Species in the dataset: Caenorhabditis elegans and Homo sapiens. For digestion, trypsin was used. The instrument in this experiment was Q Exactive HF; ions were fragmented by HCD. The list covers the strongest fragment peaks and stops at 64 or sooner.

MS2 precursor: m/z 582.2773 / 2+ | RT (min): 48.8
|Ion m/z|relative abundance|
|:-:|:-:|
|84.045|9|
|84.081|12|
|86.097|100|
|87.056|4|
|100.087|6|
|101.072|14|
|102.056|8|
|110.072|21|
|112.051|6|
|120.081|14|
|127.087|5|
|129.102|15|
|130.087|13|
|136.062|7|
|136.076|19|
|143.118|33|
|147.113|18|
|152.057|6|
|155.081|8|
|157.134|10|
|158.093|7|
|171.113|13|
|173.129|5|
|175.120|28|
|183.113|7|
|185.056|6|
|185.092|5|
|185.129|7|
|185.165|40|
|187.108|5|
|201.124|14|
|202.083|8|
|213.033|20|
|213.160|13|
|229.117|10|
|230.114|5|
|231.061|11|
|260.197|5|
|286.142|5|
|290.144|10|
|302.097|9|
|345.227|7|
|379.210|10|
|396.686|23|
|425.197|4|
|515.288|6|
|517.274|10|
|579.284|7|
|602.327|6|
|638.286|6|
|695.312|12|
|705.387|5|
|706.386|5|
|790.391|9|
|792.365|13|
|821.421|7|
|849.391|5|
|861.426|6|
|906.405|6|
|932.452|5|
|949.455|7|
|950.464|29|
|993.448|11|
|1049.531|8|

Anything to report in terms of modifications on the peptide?
The answer is no.

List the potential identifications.
GISGGPGGSDFGR
Confidence: 0.99

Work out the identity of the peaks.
[(86.10, "immonium L/I"), (120.08, "immonium F"), (143.12, "a2"), (158.09, "y1-NH3"), (171.11, "b2"), (175.12, "y1"), (202.08, "internal SGG"), (379.21, "y3"), (396.69, "y8^2"), (425.20, "y9^2"), (638.29, "y6"), (695.31, "y7"), (792.37, "y8"), (849.39, "y9"), (906.41, "y10"), (993.45, "y11")]

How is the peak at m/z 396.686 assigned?
m/z 396.686 is labelled y8^2, which refers to the last 8 residues (PGGSDFGR), charge 2+.

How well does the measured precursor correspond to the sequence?
Theoretical m/z 582.2756; mass error +2.9 ppm.

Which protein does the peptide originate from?
Rootletin-like coiled-coil domain-containing protein (lfi-1, A0A5E4LWV7, Caenorhabditis elegans), residues 1665 to 1677.

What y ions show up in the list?
y1, y3, y6, y7, y8, y9, y10 and y11.